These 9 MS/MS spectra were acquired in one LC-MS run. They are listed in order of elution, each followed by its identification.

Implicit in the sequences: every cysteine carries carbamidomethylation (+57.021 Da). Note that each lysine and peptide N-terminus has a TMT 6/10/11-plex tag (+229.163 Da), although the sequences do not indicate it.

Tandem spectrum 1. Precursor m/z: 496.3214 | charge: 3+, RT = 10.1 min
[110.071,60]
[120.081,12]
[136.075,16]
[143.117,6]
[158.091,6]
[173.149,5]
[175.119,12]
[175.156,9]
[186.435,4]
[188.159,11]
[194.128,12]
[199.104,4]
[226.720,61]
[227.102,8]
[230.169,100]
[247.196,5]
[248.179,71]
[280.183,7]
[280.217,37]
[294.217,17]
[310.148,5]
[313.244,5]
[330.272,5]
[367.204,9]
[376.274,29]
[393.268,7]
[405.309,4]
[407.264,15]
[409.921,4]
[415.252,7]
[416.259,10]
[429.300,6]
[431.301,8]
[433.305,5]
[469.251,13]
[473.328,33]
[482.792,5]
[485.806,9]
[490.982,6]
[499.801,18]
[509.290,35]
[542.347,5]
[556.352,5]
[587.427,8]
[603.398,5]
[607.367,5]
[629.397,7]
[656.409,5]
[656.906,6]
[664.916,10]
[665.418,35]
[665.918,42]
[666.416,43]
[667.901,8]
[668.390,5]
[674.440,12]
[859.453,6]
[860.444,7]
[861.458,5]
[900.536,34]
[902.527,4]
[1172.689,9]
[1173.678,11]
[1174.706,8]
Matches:
1. KPEANIK (90%)
Peaks accounted for:
230.169 → whole tag
294.217 → b1²⁺
376.274 → y1
407.264 → b3²⁺
499.801 → b5²⁺
556.352 → b6²⁺
587.427 → b1
603.398 → y3
674.440 → y4
900.536 → y6

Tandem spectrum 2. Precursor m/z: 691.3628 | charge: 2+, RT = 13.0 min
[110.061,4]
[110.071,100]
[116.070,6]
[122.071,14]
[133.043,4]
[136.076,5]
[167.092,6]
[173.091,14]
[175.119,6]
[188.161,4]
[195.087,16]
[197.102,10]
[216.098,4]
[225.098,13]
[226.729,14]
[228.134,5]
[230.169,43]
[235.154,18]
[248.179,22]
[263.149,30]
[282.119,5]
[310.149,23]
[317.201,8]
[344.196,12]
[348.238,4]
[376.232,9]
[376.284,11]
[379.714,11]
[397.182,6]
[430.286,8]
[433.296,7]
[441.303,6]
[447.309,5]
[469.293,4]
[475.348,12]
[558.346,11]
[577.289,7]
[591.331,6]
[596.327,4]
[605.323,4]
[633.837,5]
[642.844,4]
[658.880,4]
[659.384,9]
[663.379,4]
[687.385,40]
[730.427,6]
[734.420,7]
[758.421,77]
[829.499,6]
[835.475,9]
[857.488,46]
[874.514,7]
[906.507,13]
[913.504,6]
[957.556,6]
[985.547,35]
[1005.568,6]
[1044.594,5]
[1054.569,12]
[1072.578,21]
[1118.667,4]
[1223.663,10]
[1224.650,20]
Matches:
1. SLQEAVQSHGP (99%)
Peaks accounted for:
110.071 → imm(H)
116.070 → y1
167.092 → internal HG-CO
173.091 → y2
195.087 → internal HG
197.102 → internal SH-CO
216.098 → internal QS
225.098 → internal SH
228.134 → internal VQ
230.169 → whole tag
282.119 → internal SHG
310.149 → y3
317.201 → b1
397.182 → y4
430.286 → b2
558.346 → b3
605.323 → b9²⁺
633.837 → b10²⁺
659.384 → a4
687.385 → b4
730.427 → a5
758.421 → b5
829.499 → a6
857.488 → b6
957.556 → a7
985.547 → b7
1044.594 → a8
1054.569 → b8-H2O
1072.578 → b8

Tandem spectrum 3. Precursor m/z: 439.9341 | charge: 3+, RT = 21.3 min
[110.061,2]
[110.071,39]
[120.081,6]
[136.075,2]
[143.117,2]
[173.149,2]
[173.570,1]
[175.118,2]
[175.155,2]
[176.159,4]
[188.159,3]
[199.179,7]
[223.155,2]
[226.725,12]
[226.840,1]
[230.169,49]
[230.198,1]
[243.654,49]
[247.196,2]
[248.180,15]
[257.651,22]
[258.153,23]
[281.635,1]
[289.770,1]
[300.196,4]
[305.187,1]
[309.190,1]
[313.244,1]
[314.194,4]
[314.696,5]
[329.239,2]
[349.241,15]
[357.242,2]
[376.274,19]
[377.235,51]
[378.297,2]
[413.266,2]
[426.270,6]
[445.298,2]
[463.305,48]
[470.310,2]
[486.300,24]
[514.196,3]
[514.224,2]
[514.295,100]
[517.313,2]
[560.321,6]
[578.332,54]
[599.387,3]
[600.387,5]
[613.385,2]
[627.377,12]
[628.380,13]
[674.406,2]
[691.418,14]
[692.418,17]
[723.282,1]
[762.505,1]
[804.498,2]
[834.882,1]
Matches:
1. FHLIDSK (99%)
Peaks accounted for:
110.071 → imm(H)
120.081 → imm(F)
230.169 → whole tag
257.651 → b2²⁺
305.187 → b3-H2O²⁺
314.194 → b3²⁺
349.241 → a1
376.274 → y1
377.235 → b1
445.298 → y2-H2O
463.305 → y2
486.300 → a2
514.295 → b2
560.321 → y3-H2O
578.332 → y3
599.387 → a3
627.377 → b3
691.418 → y4
804.498 → y5

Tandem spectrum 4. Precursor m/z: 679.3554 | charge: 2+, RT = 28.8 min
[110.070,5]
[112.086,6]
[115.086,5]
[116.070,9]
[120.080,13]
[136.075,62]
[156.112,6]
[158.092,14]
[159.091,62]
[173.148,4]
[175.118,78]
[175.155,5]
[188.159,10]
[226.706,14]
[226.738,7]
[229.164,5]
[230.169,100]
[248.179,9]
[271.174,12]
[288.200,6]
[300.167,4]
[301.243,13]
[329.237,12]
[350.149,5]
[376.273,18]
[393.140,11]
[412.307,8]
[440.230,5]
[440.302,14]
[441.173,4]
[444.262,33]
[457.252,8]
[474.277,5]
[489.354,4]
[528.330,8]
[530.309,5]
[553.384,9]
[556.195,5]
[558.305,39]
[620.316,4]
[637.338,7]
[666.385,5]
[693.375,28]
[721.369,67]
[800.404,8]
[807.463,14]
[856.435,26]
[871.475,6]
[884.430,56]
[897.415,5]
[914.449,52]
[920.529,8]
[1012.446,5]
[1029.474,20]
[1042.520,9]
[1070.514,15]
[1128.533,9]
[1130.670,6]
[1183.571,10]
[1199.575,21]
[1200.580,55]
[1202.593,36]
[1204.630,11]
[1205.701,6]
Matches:
1. VDNYYWLR (99%)
Peaks accounted for:
112.086 → imm(R-NH3)
136.075 → imm(Y)
158.092 → y1-NH3
159.091 → imm(W)
175.118 → y1
230.169 → whole tag
271.174 → y2-NH3
288.200 → y2
300.167 → internal WL
301.243 → a1
329.237 → b1
350.149 → internal YW
393.140 → internal DNY
441.173 → internal NYY
444.262 → b2
457.252 → y3-NH3
474.277 → y3
530.309 → a3
556.195 → internal DNYY
558.305 → b3
620.316 → y4-NH3
637.338 → y4
693.375 → a4
721.369 → b4
800.404 → y5
856.435 → a5
884.430 → b5
897.415 → y6-NH3
914.449 → y6
1012.446 → y7-NH3
1029.474 → y7
1042.520 → a6
1070.514 → b6

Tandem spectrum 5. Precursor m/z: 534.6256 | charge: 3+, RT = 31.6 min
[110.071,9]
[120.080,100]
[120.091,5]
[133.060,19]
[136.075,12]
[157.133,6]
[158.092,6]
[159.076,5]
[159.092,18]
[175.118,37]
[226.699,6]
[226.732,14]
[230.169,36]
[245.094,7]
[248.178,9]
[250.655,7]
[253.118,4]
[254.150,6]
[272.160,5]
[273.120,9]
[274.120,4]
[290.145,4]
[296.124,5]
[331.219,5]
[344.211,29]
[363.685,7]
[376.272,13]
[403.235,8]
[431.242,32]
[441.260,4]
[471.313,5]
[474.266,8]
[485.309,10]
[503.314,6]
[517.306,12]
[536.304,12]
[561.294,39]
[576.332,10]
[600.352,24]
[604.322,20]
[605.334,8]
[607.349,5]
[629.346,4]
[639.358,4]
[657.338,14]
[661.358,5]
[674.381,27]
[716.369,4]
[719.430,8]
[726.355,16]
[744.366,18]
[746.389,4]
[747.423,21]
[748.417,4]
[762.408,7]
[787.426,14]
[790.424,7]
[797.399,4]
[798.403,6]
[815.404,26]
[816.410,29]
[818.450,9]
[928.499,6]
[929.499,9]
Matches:
1. NSPESAIISAIDR (99%)
Peaks accounted for:
158.092 → y1-NH3
175.118 → y1
230.169 → whole tag
254.150 → internal SAI-H2O
272.160 → internal SAI
273.120 → y2-NH3
274.120 → y2-NH3 13C
290.145 → y2
344.211 → b1
403.235 → y3
431.242 → b2
474.266 → y4
561.294 → y5
629.346 → a4
657.338 → b4
674.381 → y6
716.369 → a5
726.355 → b5-H2O
744.366 → b5
797.399 → b6-H2O
815.404 → b6
928.499 → b7

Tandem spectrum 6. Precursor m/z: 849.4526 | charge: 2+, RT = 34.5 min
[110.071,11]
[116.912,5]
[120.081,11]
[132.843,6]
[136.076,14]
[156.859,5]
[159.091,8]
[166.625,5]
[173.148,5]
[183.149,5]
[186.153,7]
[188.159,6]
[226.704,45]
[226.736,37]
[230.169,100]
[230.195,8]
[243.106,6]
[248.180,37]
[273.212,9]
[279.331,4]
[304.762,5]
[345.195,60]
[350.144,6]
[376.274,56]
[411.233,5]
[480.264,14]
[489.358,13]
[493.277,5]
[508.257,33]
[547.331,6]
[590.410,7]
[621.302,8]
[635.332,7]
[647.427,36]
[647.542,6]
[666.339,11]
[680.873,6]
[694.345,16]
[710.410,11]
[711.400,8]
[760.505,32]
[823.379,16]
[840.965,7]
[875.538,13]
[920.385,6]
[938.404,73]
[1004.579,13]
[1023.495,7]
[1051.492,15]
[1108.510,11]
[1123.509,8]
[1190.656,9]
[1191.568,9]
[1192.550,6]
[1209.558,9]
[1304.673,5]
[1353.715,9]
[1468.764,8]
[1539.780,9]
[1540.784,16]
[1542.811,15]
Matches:
1. DYWEDIGTIK (90%)
Peaks accounted for:
136.076 → imm(Y)
159.091 → imm(W)
230.169 → whole tag
345.195 → b1
350.144 → internal YW
376.274 → y1
480.264 → a2
489.358 → y2
508.257 → b2
590.410 → y3
647.427 → y4
666.339 → a3
760.505 → y5
823.379 → b4
875.538 → y6
938.404 → b5
1004.579 → y7
1023.495 → a6
1051.492 → b6
1108.510 → b7
1190.656 → y8
1209.558 → b8
1353.715 → y9

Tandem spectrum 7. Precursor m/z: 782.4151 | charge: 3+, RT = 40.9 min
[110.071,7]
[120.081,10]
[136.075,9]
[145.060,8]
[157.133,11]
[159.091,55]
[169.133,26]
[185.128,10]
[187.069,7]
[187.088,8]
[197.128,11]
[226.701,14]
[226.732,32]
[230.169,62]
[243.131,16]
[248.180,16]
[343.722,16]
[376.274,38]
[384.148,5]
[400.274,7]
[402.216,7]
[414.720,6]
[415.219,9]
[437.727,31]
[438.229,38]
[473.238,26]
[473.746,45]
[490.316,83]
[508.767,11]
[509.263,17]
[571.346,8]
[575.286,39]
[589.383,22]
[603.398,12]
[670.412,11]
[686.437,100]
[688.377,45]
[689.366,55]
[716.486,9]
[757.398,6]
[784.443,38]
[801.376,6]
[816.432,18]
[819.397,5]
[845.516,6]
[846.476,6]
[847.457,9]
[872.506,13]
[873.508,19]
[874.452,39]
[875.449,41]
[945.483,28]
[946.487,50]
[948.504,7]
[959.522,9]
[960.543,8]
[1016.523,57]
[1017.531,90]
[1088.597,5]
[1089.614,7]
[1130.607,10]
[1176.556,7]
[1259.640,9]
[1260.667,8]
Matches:
1. TEDLWAALEAGSGEPVNK (98%)
Peaks accounted for:
159.091 → imm(W)
230.169 → whole tag
343.722 → y4²⁺
376.274 → y1
490.316 → y2
575.286 → b3
589.383 → y3
686.437 → y4
688.377 → b4
872.506 → y6
874.452 → b5
875.449 → b5 13C
945.483 → b6
959.522 → y7
1016.523 → b7

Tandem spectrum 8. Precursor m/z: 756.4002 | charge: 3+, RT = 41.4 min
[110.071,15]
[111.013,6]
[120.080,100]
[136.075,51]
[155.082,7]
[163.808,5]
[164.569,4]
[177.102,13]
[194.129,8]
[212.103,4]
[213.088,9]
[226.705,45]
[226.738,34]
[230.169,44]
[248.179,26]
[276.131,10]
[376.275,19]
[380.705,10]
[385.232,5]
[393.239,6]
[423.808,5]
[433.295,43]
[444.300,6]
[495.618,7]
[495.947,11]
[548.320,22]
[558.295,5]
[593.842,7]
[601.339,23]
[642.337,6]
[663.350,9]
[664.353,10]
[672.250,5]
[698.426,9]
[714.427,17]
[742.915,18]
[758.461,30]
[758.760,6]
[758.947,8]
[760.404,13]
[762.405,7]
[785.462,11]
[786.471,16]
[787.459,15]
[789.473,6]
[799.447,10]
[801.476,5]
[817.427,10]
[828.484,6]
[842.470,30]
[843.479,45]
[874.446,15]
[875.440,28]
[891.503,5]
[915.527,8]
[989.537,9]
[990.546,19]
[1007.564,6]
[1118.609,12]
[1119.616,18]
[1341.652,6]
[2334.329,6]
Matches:
1. ELELAGFQYLGGPDDGK (99%)
Peaks accounted for:
120.080 → imm(F)
136.075 → imm(Y)
212.103 → internal GGP
230.169 → whole tag
276.131 → internal AGF
376.275 → y1
380.705 → y5²⁺
433.295 → y2
444.300 → a2
548.320 → y3
601.339 → b3
663.350 → y4
714.427 → b4
760.404 → y5
785.462 → b5
817.427 → y6
842.470 → b6
874.446 → y7
989.537 → b7

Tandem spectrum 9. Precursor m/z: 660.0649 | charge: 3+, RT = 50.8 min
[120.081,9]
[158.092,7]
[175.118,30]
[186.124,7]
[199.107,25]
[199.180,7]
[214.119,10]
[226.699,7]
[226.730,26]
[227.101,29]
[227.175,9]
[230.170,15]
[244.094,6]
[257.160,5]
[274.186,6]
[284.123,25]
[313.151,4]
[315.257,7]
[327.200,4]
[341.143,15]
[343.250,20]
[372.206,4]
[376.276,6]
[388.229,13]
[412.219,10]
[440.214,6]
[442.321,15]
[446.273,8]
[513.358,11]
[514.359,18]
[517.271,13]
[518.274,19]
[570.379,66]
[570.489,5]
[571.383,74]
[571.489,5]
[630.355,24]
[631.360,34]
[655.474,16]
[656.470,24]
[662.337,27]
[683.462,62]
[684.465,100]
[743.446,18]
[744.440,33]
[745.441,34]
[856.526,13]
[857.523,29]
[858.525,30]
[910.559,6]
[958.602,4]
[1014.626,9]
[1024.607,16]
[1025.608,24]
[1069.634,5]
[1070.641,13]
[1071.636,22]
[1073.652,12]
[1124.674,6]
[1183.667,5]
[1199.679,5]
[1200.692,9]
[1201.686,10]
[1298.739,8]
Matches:
1. LVAGLPEGGVLLLENVR (99%)
Peaks accounted for:
158.092 → y1-NH3
175.118 → y1
214.119 → internal GGV
230.170 → whole tag
244.094 → internal EGG
257.160 → y2-NH3
274.186 → y2
284.123 → internal PEG
315.257 → a1
327.200 → internal GGVL
341.143 → internal PEGG
343.250 → b1
388.229 → y3
440.214 → internal PEGGV
442.321 → b2
513.358 → b3
517.271 → y4
570.379 → b4
630.355 → y5
655.474 → a5
683.462 → b5
743.446 → y6
856.526 → y7
1069.634 → y10

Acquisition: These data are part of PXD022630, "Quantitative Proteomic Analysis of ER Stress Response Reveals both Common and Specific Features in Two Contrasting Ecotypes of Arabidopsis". This sample is of Arabidopsis thaliana origin. Sample details: material: whole seedlings. Enzymatic digestion was performed using trypsin. Fragmentation: HCD; instrument: Q Exactive.